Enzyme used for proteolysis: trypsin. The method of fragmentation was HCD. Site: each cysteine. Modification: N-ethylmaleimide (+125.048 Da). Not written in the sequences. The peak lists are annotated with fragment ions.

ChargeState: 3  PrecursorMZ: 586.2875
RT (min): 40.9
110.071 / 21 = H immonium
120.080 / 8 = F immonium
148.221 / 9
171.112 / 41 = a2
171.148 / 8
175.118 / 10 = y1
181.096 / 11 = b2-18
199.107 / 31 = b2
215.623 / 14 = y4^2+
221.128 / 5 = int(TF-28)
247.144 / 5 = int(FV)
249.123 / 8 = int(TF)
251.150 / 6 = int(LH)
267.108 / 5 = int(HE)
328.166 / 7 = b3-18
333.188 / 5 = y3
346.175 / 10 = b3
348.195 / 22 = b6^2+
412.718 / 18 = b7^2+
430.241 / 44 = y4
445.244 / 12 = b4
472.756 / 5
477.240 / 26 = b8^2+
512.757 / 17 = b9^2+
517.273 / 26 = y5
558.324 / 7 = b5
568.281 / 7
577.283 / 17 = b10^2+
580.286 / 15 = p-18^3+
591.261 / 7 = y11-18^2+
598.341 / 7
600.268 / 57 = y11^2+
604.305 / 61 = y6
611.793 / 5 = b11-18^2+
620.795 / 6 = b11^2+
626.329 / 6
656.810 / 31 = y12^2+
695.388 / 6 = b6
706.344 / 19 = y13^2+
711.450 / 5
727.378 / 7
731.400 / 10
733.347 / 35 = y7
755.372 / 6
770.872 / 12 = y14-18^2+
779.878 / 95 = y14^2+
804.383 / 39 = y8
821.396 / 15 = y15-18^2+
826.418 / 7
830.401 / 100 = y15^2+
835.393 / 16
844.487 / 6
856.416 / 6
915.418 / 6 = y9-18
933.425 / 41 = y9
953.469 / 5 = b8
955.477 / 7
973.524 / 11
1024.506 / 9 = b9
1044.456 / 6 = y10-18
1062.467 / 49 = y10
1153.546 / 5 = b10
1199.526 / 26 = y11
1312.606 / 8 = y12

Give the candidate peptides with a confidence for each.
PTFVLHEEAESSPASR (confidence 99%)

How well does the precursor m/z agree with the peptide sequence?
A theoretical m/z of 586.2882 puts the error at -1.2 ppm.

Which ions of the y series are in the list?
y1, y3, y4, y5, y6, y7, y8, y9, y10, y11, y12, y13, y14 and y15.

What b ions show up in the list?
b2, b3, b4, b5, b6, b7, b8, b9, b10 and b11.

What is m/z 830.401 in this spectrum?
The annotation at m/z 830.401 is y15^2+, which stands for the last 15 residues (TFVLHEEAESSPASR), charge 2+.